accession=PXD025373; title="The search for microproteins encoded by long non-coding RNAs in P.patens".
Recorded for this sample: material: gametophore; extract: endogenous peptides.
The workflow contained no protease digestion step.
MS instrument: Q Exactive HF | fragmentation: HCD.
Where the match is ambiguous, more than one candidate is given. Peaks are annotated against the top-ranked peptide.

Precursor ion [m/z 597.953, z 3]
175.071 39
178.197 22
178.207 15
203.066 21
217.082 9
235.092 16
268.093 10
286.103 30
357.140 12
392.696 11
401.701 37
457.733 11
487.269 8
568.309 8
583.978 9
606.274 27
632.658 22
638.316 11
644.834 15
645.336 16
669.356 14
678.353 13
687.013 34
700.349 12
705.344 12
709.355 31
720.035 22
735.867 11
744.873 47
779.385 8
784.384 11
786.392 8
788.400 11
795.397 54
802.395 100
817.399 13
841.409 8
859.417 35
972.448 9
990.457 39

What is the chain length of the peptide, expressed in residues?
Number of residues: 18.

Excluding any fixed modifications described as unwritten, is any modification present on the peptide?
No, there is none to report.

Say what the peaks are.
235.092	y2 +TD
606.274	y6
705.344	y7 +V
644.834	y13++
709.355	y14++ +E
744.873	y15++ +A
795.397	y16++ +T
203.066	b2 +DS
802.395	b8
401.701	b8++
859.417	b9 +G
990.457	b10 +M
779.385	b16++
217.082	y2-H2O
700.349	y14-H2O++
735.867	y15-H2O++
786.392	y16-H2O++
286.103	b3-H2O
357.140	b4-H2O
784.384	b8-H2O
392.696	b8-H2O++
841.409	b9-H2O
972.448	b10-H2O
175.071	a2
568.309	int. PVKGAD
645.336	y13++ M+1

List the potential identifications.
1. DSTAEGLKGMPVKGADTD (0.99)

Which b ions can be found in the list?
b2, b8, b9, b10 and b16.

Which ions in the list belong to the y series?
y2, y6, y7, y13, y14, y15 and y16.

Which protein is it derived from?
Uncharacterized protein (PHYPA_000174, A0A2K1L6Y4), residues 63 to 80.